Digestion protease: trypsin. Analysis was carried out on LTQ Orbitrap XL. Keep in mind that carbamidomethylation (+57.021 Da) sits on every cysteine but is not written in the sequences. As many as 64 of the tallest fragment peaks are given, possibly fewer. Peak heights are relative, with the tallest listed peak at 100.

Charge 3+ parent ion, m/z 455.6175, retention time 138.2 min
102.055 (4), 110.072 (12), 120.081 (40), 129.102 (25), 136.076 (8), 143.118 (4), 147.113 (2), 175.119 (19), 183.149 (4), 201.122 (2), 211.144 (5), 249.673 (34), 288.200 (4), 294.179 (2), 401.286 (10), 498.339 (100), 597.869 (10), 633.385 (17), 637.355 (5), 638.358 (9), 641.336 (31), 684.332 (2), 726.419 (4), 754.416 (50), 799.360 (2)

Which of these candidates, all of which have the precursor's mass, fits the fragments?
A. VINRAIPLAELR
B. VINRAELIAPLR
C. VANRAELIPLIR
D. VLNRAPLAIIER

Chosen: C (VANRAELIPLIR). Matched b and y ion counts: 3 for A, 3 for B, 9 for C and 2 for D.

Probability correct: 99%
Marked peaks: imm E = 102.055 | a2 = 143.118 | y1 = 175.119 | int. IP-CO = 183.149 | int. IP = 211.144 | y4^2 = 249.673 | y2 = 288.200 | y3 = 401.286 | y4 = 498.339 | y10^2 = 597.869 | y11^2 = 633.385 | b6 = 641.336 | a7 = 726.419 | b7 = 754.416